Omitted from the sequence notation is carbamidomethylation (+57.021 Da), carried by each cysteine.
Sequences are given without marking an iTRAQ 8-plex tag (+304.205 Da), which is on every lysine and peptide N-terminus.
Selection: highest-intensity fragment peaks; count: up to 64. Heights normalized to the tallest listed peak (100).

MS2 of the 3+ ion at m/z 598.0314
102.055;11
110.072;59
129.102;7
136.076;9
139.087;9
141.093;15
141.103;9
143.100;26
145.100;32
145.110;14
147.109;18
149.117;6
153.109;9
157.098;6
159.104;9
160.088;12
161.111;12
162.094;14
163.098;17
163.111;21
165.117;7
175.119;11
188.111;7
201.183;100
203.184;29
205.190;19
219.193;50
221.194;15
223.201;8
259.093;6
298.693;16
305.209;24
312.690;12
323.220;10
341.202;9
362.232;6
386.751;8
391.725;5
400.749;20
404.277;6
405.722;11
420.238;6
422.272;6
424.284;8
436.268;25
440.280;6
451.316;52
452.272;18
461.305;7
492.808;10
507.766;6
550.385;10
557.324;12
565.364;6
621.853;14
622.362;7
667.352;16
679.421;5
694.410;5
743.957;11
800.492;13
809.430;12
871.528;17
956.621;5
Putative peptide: RLPEAIEEVK
Confidence: 0.99
Other contenders: nothing close
Elemental formula: C66[13C]14H138N20[15N]2O23 | Calculated monoisotopic mass: 1791.0716 Da | Error: +0.5 ppm | Explained intensity: 24% | Bonds covered: 7 of 9 | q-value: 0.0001 | Protein match: Glyoxylate reductase/hydroxypyruvate reductase (GRHPR, Q9UBQ7) | Position in protein: 125-134 | Protein's organism: Homo sapiens | Measured neutral mass: 1791.072 Da
Matched peaks: y1 451.316; y2 550.385; y3 679.421; b1 461.305; b4 800.492; b4^2 400.749; b5 871.528; b5^2 436.268; b6^2 492.808; b7^2 557.324; b8^2 621.853; y5-H2O^2 452.272; imm(E) 102.055; whole tag 305.209

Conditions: The sample originates from Homo sapiens. Experimental condition: material: uterosacral ligament connective tissue. Digest: trypsin. Tandem mass spectra were obtained on Q Exactive.